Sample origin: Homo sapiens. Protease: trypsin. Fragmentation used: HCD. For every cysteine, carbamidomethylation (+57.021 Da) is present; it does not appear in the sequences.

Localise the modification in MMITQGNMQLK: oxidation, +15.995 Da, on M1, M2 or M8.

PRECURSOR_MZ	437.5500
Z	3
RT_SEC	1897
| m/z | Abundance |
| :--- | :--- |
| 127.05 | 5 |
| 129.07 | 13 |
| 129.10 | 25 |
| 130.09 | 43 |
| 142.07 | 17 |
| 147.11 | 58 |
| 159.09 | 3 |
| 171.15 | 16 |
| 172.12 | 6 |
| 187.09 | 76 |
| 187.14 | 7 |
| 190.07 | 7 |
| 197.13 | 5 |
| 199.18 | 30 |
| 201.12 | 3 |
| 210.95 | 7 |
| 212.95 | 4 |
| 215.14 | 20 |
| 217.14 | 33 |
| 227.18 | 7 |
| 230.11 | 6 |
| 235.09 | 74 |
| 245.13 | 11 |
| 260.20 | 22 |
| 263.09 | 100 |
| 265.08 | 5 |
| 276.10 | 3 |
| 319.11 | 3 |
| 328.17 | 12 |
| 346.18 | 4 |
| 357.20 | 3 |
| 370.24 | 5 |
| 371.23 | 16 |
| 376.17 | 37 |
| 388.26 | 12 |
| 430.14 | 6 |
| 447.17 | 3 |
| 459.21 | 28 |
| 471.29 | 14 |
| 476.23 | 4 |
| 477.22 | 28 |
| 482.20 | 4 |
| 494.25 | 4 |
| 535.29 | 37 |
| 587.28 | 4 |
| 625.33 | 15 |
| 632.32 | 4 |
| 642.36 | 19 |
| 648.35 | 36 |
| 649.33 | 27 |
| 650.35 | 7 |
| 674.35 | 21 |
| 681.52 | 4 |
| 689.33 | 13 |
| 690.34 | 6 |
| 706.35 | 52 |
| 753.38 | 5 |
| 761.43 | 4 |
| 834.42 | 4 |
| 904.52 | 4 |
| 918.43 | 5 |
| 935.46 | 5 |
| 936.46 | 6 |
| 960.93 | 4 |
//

b2 at 263.09, y4 at 535.29 and y6 at 706.35 can be matched with the modification on M8, but not with it on M2. b2 at 263.09, y4 at 535.29 and y6 at 706.35 can be matched with the modification on M8, but not with it on M1. Position of the modification: M8. Written out: MMITQGNM(ox)QLK.

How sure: 0.90
Fragment assignments:
129.10,y1-H2O
130.09,y1-NH3
147.11,y1
187.14,int. IT-CO
197.13,int. IT-H2O
215.14,int. IT
217.14,int. MI-CO
230.11,int. TQ
235.09,a2
245.13,int. MI
260.20,y2
263.09,b2
276.10,int. M(ox)Q
328.17,int. MIT-H2O
346.18,int. MIT
370.24,y3-H2O
371.23,y3-NH3
376.17,b3
388.26,y3
447.17,int. QGNM(ox)
459.21,b4-H2O
471.29,y4-CH4SO
477.22,b4
535.29,y4
642.36,y6-CH4SO
649.33,y5
689.33,y6-NH3
706.35,y6
834.42,y7
918.43,y8-NH3
935.46,y8
936.46,y8 M+1